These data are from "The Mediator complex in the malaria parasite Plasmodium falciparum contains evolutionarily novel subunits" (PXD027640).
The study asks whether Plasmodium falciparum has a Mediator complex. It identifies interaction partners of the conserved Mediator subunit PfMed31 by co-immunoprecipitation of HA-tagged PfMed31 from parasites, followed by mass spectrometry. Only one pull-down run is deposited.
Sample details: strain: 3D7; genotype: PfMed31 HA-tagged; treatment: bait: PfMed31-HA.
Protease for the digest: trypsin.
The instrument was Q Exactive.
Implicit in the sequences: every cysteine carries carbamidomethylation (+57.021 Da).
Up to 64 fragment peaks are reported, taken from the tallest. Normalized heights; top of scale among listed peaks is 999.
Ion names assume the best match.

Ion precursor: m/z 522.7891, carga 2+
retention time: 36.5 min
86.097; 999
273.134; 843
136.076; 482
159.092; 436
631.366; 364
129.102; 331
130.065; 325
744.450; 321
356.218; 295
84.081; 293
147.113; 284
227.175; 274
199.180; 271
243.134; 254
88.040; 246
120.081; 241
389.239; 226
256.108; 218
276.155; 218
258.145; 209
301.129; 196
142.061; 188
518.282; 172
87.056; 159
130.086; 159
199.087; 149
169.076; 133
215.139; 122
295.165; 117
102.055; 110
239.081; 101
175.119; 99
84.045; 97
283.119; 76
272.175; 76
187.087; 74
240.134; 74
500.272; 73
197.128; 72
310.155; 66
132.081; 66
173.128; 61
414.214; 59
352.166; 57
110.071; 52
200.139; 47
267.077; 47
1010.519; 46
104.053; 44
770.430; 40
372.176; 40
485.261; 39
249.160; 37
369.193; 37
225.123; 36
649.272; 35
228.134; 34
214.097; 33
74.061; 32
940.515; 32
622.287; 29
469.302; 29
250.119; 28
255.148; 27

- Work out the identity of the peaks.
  {"147.113": "y(1)", "276.155": "y(2)", "389.239": "y(3)", "518.282": "y(4)", "631.366": "y(5)", "744.450": "y(6)", "301.129": "b(2)", "414.214": "b(3)", "129.102": "y(1)-H2O", "130.086": "y(1)-NH3", "258.145": "y(2)-H2O", "500.272": "y(4)-H2O", "283.119": "b(2)-H2O", "87.056": "a(1)", "273.134": "a(2)", "199.180": "int(II-CO)", "215.139": "int(IE-CO)", "225.123": "int(IE-H2O)", "227.175": "int(II)", "243.134": "int(IE)", "356.218": "int(IIE)", "372.176": "int(EIE)", "469.302": "int(IIEI)", "485.261": "int(IEIE)", "84.045": "immonium E-H2O", "84.081": "immonium K-NH3", "86.097": "immonium L/I", "102.055": "immonium E", "159.092": "immonium W"}

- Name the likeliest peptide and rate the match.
  1. NWIIEIEK - 99%